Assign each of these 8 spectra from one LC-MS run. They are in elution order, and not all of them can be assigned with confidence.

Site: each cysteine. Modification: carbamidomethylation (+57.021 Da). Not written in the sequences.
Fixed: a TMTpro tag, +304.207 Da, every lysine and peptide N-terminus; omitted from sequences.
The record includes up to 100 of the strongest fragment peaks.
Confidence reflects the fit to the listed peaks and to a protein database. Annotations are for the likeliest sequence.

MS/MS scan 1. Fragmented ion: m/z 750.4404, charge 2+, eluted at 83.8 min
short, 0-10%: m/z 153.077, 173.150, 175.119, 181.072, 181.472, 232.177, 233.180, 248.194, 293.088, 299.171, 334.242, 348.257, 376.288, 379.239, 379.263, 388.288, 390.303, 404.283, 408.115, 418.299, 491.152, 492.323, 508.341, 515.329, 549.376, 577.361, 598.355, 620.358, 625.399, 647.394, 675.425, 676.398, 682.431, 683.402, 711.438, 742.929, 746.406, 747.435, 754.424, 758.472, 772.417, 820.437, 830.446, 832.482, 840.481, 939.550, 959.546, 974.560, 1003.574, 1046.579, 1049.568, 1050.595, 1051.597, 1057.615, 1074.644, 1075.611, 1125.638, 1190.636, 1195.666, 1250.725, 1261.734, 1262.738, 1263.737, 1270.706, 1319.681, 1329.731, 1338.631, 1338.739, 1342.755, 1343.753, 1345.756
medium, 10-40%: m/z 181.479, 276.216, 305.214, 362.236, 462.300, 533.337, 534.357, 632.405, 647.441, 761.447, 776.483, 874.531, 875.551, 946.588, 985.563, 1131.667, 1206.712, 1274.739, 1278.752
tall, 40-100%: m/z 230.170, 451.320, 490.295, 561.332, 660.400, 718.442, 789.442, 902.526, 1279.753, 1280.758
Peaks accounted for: 451.32 = y(1), 598.36 = y(2), 711.44 = y(3), 840.48 = y(4), 939.55 = y(5), 362.24 = b(1), 490.30 = b(2), 561.33 = b(3), 660.40 = b(4), 789.44 = b(5), 902.53 = b(6), 1049.57 = b(7), 534.36 = y(2)-CH4SO, 647.44 = y(3)-CH4SO, 776.48 = y(4)-CH4SO, 875.55 = y(5)-CH4SO, 946.59 = y(6)-CH4SO, 1074.64 = y(7)-CH4SO, 772.42 = b(5)-NH3, 985.56 = b(7)-CH4SO, 334.24 = a(1), 462.30 = a(2), 533.34 = a(3), 632.41 = a(4), 761.45 = a(5), 874.53 = a(6), 718.44 = p-CH4SO^2+, 299.17 = QAV internal, 305.21 = cleaved tag
Candidate: GQAVELM[Oxidation]K [high, 99%]
Precursor error: -0.8 ppm
Explained intensity: 60%
Observed mass: 1498.866 Da

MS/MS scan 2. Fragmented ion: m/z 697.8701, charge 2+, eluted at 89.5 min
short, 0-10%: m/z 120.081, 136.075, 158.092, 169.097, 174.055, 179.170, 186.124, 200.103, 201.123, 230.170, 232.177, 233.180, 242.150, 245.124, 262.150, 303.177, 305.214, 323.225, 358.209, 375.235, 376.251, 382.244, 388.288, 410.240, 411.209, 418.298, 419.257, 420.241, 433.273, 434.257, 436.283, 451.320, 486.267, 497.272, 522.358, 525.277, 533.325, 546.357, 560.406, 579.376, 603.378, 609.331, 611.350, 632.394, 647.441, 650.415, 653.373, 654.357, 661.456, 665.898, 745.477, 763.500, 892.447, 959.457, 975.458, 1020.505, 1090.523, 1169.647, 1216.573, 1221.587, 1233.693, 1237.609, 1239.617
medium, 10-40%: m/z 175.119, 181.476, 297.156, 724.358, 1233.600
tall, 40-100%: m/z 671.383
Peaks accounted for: 175.12 = y(1), 262.15 = y(2), 375.24 = y(3), 671.38 = y(6), 419.26 = b(1), 609.33 = b(2), 724.36 = b(3), 892.45 = b(5), 1020.51 = b(6), 158.09 = y(1)-NH3, 245.12 = y(2)-NH3, 358.21 = y(3)-NH3, 486.27 = y(4)-NH3, 653.37 = y(6)-H2O, 654.36 = y(6)-NH3, 959.46 = y(8)-NH3, 169.10 = PA internal, 200.10 = AQ internal, 201.12 = LS internal, 242.15 = QL internal, 297.16 = PAQ internal, 410.24 = PAQL internal, 497.27 = PAQLS internal, 305.21 = cleaved tag
Candidate: NW[Trp->Kynurenin]DPAQLSR [fairly high, 90%]
Precursor error: -1.3 ppm
Explained intensity: 62%
Observed mass: 1393.726 Da

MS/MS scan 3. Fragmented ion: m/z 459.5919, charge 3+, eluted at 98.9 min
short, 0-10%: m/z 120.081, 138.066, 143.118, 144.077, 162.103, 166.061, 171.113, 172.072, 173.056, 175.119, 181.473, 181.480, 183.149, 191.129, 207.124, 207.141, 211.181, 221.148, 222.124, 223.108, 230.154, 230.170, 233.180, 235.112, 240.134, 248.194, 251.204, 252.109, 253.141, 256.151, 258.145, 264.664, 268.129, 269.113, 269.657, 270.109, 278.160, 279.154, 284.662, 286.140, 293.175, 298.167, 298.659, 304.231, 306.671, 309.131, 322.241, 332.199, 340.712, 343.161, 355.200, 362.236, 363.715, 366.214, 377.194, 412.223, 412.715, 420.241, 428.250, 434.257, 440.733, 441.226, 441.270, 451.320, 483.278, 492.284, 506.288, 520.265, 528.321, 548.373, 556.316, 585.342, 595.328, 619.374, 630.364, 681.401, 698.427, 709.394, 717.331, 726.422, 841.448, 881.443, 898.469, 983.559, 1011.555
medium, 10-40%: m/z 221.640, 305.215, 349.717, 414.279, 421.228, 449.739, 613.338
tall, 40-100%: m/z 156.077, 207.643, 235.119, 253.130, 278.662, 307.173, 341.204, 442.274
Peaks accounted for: 156.08 = y(1), 253.13 = y(2), 366.21 = y(3), 442.27 = b(1), 221.64 = b(1)^2+, 556.32 = b(2), 278.66 = b(2)^2+, 613.34 = b(3), 307.17 = b(3)^2+, 726.42 = b(4), 363.72 = b(4)^2+, 841.45 = b(5), 421.23 = b(5)^2+, 898.47 = b(6), 449.74 = b(6)^2+, 1011.56 = b(7), 138.07 = y(1)-H2O, 235.12 = y(2)-H2O, 269.66 = b(2)-H2O^2+, 595.33 = b(3)-H2O, 298.17 = b(3)-H2O^2+, 298.66 = b(3)-NH3^2+, 709.39 = b(4)-NH3, 355.20 = b(4)-NH3^2+, 412.22 = b(5)-H2O^2+, 412.72 = b(5)-NH3^2+, 881.44 = b(6)-NH3, 440.73 = b(6)-H2O^2+, 441.23 = b(6)-NH3^2+, 414.28 = a(1), 528.32 = a(2), 585.34 = a(3), 698.43 = a(4), 983.56 = a(7), 143.12 = GI-CO internal, 144.08 = NG-CO internal, 171.11 = GI internal, 172.07 = NG internal, 173.06 = DG internal, 286.14 = GID internal, 343.16 = GIDG internal, 305.22 = cleaved tag
Candidate: HNGIDGLIPH [high, 99%]
Precursor error: +0.4 ppm
Explained intensity: 73%
Observed mass: 1375.754 Da

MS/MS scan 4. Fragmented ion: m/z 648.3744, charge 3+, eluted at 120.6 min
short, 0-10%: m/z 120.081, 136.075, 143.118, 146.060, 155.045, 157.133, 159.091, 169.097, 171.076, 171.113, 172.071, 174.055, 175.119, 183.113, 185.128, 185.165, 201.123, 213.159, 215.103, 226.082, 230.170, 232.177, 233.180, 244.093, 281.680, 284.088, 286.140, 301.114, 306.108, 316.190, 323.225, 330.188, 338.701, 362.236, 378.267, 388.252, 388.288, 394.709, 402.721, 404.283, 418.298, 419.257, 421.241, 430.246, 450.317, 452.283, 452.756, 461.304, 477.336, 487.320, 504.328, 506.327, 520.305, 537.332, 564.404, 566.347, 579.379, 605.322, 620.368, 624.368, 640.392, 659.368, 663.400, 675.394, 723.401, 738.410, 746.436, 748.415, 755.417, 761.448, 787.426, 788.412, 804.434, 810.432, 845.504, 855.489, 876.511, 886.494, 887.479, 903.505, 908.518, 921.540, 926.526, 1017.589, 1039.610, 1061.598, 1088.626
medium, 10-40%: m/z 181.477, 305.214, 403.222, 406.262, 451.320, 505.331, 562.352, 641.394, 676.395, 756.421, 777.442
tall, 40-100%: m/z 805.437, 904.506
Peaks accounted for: 451.32 = y(1), 641.39 = y(2), 756.42 = y(3), 855.49 = y(4), 926.53 = y(5), 1039.61 = y(6), 520.31 = y(6)^2+, 406.26 = b(1), 505.33 = b(2), 562.35 = b(3), 676.40 = b(4), 805.44 = b(5), 904.51 = b(6), 1017.59 = b(7), 1088.63 = b(8), 624.37 = y(2)-NH3, 738.41 = y(3)-H2O, 908.52 = y(5)-H2O, 487.32 = b(2)-H2O, 659.37 = b(4)-NH3, 787.43 = b(5)-H2O, 788.41 = b(5)-NH3, 886.49 = b(6)-H2O, 887.48 = b(6)-NH3, 378.27 = a(1), 477.34 = a(2), 777.44 = a(5), 876.51 = a(6), 143.12 = AV-CO internal, 157.13 = IA-CO internal, 171.11 = AV internal, 172.07 = GN internal, 185.13 = IA internal, 185.17 = VI-CO internal, 213.16 = VI internal, 215.10 = VD internal, 226.08 = NE-H2O internal, 244.09 = NE internal, 286.14 = AVD internal, 301.11 = GNE internal, 306.11 = DW[Trp->Kynurenin] internal, 159.09 = imm W, 305.21 = cleaved tag
Candidate: TVGNEVIAVDW[Trp->Kynurenin]K [fairly high, 90%]
Precursor error: -0.4 ppm
Explained intensity: 73%
Observed mass: 1942.101 Da

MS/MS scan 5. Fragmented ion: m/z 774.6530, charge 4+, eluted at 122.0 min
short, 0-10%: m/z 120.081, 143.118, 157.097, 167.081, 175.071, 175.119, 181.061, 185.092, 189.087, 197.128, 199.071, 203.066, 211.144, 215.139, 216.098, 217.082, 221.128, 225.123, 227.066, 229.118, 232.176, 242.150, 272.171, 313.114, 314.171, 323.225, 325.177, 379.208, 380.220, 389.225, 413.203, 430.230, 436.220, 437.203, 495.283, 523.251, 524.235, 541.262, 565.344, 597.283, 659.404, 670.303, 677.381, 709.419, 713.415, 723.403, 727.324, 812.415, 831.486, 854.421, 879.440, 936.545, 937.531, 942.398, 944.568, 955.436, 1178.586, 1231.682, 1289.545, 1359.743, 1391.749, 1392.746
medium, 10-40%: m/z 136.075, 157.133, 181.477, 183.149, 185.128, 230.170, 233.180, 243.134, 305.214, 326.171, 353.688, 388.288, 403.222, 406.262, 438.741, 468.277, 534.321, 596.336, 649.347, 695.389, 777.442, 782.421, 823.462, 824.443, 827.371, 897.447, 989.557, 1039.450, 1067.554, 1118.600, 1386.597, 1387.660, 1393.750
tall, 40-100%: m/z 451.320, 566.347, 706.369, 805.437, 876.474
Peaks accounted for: 451.32 = y(1), 566.35 = y(2), 695.39 = y(3), 782.42 = y(4), 897.45 = y(5), 1067.55 = y(7), 406.26 = b(1), 534.32 = b(2), 649.35 = b(3), 706.37 = b(4), 805.44 = b(5), 876.47 = b(6), 989.56 = b(7), 1118.60 = b(8), 1231.68 = b(9), 1359.74 = b(10), 677.38 = y(3)-H2O, 879.44 = y(5)-H2O, 1178.59 = y(8)-H2O, 777.44 = a(5), 157.10 = GV internal, 157.13 = AL-CO internal, 175.07 = N[Deamidated]S-CO internal, 183.15 = PL-CO internal, 185.13 = AL internal, 189.09 = SE-CO internal, 199.07 = SE-H2O internal, 203.07 = N[Deamidated]S internal, 211.14 = PL internal, 215.14 = LE-CO internal, 216.10 = SQ internal, 217.08 = SE internal, 225.12 = LE-H2O internal, 229.12 = LN[Deamidated] internal, 242.15 = IQ internal, 243.13 = LE internal, 314.17 = ALE internal, 326.17 = PLN[Deamidated] internal, 413.20 = PLN[Deamidated]S internal, 541.26 = PLN[Deamidated]SQ internal, 670.30 = PLN[Deamidated]SQE internal, 305.21 = cleaved tag
Candidate: TQDGVALEIQPLN[Deamidated]SQEGLDSEDK [medium, 70%]; else TQDGVALEIQPLNSQ[Deamidated]EGLDSEDK [very low, 10%]
Organism: Mus musculus
Observed mass: 3094.583 Da

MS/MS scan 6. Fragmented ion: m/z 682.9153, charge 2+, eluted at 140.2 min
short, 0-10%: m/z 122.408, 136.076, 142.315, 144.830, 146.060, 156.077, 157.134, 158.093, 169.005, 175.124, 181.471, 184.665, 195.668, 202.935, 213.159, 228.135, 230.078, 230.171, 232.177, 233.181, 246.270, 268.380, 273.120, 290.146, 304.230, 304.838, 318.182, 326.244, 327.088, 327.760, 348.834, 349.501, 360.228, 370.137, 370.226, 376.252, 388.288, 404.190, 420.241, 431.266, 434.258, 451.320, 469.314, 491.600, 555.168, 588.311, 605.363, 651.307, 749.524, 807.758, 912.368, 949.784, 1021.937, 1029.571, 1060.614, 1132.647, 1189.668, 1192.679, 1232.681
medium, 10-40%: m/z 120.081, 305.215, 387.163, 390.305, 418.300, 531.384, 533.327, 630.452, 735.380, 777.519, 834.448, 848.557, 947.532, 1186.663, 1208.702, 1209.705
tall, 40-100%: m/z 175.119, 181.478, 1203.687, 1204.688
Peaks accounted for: 175.12 = y(1), 290.15 = y(2), 404.19 = y(3), 588.31 = y(5), 735.38 = y(6), 834.45 = y(7), 947.53 = y(8), 418.30 = b(1), 531.38 = b(2), 630.45 = b(3), 777.52 = b(4), 848.56 = b(5), 158.09 = y(1)-NH3, 273.12 = y(2)-NH3, 387.16 = y(3)-NH3, 390.31 = a(1), 749.52 = a(4), 318.18 = VFA internal, 360.23 = LVF internal, 431.27 = LVFA internal, 120.08 = imm F, 305.22 = cleaved tag
Candidate: LLVFAINDR [high, 99%]
Precursor error: +0.9 ppm
Explained intensity: 41%
Observed mass: 1363.816 Da

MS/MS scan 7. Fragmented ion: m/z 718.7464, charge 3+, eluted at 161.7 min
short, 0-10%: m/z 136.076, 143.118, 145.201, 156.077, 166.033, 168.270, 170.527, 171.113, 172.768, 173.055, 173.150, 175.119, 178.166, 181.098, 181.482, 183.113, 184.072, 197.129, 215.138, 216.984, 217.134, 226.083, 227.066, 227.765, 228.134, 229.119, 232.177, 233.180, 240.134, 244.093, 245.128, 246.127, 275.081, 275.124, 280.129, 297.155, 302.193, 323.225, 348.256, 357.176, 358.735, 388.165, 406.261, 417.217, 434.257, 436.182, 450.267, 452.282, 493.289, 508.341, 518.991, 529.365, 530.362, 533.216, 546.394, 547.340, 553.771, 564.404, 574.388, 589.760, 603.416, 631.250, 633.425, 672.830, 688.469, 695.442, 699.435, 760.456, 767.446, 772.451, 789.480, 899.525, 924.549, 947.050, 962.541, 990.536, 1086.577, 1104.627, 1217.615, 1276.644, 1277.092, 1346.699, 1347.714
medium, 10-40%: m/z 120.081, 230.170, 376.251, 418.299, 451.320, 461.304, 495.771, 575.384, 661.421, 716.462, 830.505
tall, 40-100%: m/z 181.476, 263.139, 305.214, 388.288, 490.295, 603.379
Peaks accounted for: 263.14 = y(2), 695.44 = y(3), 376.25 = b(1), 490.30 = b(2), 603.38 = b(3), 716.46 = b(4), 830.51 = b(5), 990.54 = b(6), 1346.70 = b(9), 245.13 = y(2)-H2O, 699.44 = b(4)-NH3, 348.26 = a(1), 575.38 = a(3), 688.47 = a(4), 962.54 = a(6), 357.18 = LQD internal, 388.17 = INC internal, 661.42 = DLK internal, 789.48 = QDLK internal, 120.08 = imm F, 305.21 = cleaved tag
Candidate: ANIINCLQDLKPF [high, 99%]
Precursor error: +0.5 ppm
Explained intensity: 47%
Organism: Mus musculus
Observed mass: 2153.217 Da

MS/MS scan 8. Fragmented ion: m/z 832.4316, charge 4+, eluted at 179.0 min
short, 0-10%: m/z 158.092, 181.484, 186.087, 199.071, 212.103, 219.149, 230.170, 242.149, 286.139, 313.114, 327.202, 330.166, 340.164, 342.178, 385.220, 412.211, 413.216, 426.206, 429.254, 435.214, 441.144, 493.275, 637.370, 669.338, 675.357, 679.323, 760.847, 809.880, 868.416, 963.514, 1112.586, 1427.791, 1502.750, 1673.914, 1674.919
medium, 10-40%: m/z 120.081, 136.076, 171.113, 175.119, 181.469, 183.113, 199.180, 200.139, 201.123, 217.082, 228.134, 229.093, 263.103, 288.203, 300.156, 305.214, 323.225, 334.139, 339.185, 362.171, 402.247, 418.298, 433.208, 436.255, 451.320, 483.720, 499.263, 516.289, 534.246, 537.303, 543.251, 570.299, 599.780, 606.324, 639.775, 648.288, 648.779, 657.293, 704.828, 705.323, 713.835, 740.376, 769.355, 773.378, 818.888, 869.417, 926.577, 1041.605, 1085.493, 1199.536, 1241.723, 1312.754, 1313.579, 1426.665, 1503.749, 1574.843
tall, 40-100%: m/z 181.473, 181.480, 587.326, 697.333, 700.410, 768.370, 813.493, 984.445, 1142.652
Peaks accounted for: 175.12 = y(1), 288.20 = y(2), 402.25 = y(3), 516.29 = y(4), 587.33 = y(5), 700.41 = y(6), 813.49 = y(7), 926.58 = y(8), 1041.61 = y(9), 1142.65 = y(10), 1241.72 = y(11), 1312.75 = y(12), 1427.79 = y(13), 1574.84 = y(14), 1673.91 = y(15), 436.26 = b(1), 537.30 = b(2), 697.33 = b(3), 768.37 = b(4), 869.42 = b(5), 984.45 = b(6), 1085.49 = b(7), 1199.54 = b(8), 1313.58 = b(9), 1426.67 = b(10), 158.09 = y(1)-NH3, 385.22 = y(3)-NH3, 499.26 = y(4)-NH3, 570.30 = y(5)-NH3, 679.32 = b(3)-H2O, 669.34 = a(3), 740.38 = a(4), 171.11 = AV internal, 183.11 = VT-H2O internal, 186.09 = AN internal, 199.07 = TD-H2O internal, 200.14 = NI-CO internal, 201.12 = VT internal, 217.08 = TD internal, 228.13 = NI internal, 229.09 = NN internal, 242.15 = IQ internal, 263.10 = FD internal, 286.14 = DAV internal, 327.20 = QVV internal, 330.17 = TDI internal, 334.14 = FDA internal, 342.18 = NNI internal, 362.17 = VFD internal, 413.22 = IANN internal, 433.21 = VFDA internal, 120.08 = imm F, 305.21 = cleaved tag, 1674.92 = y(15) M+1
Candidate: MTCATDTNNIQVVFDAVTDIIIANNLR [high, 99%]
Precursor error: +0.1 ppm
Explained intensity: 62%
Observed mass: 3325.697 Da

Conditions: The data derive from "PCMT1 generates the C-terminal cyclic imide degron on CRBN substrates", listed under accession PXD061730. Species listed for the study: Homo sapiens and Mus musculus. Experimental condition: run type: fraction series; material: hippocampus; tmt channels: wild type and Crbn knockout mice (4 each); fraction: 10. The proteins underwent trypsin digestion. MS instrument: Orbitrap Eclipse | fragmentation: HCD.